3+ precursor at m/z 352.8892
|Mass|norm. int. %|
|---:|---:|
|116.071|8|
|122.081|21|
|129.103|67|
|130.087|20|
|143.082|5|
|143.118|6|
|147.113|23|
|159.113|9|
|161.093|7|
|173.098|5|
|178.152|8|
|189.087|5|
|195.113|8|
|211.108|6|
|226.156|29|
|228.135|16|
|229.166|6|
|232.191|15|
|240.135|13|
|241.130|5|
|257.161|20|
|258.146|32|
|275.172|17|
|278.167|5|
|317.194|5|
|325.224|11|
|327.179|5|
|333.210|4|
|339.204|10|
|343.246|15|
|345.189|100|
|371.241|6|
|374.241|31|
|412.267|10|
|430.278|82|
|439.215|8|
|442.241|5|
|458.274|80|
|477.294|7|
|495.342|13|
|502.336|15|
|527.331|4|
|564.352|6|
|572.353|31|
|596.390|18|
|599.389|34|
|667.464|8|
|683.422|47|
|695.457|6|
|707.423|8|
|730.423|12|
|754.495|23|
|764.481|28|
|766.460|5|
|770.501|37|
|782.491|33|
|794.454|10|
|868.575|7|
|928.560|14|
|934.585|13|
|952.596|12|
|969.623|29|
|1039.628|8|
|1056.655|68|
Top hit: STRIPKVQK - 0.99
Elemental formula: C46H85N15O13; Calculated monoisotopic mass: 1055.6451 Da; Error: +0.6 ppm; Intensity explained: 72%; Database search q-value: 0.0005; Precursor neutral mass: 1055.646 Da
Identified fragments:
y1-H2O	129.103
y1-NH3	130.087
y1	147.113
a2	161.093
b3(2+)	173.098
b2	189.087
int. PK	226.156
int. VQ	228.135
y2-H2O	257.161
y2-NH3	258.146
y2	275.172
b5(2+)	278.167
a3	317.194
int. PKV	325.224
b3-H2O	327.179
b6-H2O(2+)	333.210
b3	345.189
int. TRI	371.241
y3	374.241
a4	430.278
b4	458.274
int. RIPK	495.342
y4	502.336
y5	599.389
b6	683.422
a7	754.495
b7-H2O	764.481
b7	782.491
y7	868.575
y8-NH3	952.596
y8	969.623
parent	1056.655

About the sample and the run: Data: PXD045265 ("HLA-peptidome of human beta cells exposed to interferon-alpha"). Organism(s): Homo sapiens. Immunopeptidomics of the human ECN90 beta-cell line, resting or exposed to interferon-alpha, to see how the cytokine changes the HLA class I peptide repertoire. Only interferon-alpha-treated runs are present in this subset, with biological replicates split into odd and even HPLC fractions. Enzyme field: none; sample not digested. Acquisition was done on Q Exactive HF.